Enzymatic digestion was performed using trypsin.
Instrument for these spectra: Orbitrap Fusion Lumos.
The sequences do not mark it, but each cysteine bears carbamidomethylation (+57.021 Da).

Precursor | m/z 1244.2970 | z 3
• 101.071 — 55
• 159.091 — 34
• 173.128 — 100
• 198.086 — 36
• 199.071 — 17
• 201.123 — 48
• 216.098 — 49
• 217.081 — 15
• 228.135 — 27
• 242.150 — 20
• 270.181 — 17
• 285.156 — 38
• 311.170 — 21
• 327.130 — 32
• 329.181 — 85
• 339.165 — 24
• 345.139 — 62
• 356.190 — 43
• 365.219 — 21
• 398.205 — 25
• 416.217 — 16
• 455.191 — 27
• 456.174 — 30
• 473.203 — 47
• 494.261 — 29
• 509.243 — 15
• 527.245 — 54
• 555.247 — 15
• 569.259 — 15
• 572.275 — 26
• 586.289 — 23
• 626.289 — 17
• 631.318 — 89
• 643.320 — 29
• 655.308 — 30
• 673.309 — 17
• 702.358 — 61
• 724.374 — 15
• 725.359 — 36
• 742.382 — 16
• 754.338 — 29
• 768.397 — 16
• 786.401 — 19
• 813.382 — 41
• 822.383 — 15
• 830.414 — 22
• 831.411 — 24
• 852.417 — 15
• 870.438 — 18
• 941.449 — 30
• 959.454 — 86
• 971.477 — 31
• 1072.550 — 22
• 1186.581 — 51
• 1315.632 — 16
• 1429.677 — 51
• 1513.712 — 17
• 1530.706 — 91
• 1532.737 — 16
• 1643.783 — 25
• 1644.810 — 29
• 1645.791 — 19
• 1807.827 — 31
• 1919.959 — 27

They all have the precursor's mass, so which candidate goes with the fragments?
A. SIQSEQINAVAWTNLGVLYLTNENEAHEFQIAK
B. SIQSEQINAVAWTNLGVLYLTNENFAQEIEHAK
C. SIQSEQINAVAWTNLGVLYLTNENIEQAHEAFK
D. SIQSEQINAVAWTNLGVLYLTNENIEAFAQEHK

Option C: SIQSEQINAVAWTNLGVLYLTNENIEQAHEAFK. Matched b and y ions per candidate: 13 for A, 13 for B, 19 for C and 15 for D.

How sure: near certain, 99%
Peak annotations:
101.071	imm Q
159.091	imm W
173.128	a2
198.086	internal QS-H2O
199.071	internal SE-H2O
201.123	b2
216.098	internal QS
217.081	internal SE
228.135	internal IN
242.150	internal IQ
270.181	internal LGV
285.156	internal NAV
311.170	b3-H2O
327.130	internal QSE-H2O
329.181	b3
345.139	internal QSE
356.190	internal QIN
365.219	y3
398.205	b4-H2O
416.217	b4
473.203	internal QSEQ
494.261	y4
527.245	b5-H2O
631.318	y5
655.308	b6-H2O
673.309	b6
702.358	y6
768.397	b7-H2O
786.401	b7
813.382	y7-NH3
830.414	y7
831.411	y7 13C
941.449	y8-H2O
959.454	y8
971.477	b9
1072.550	y9
1186.581	y10
1315.632	y11
1429.677	y12
1513.712	y13-NH3
1530.706	y13
1643.783	y14
1919.959	y16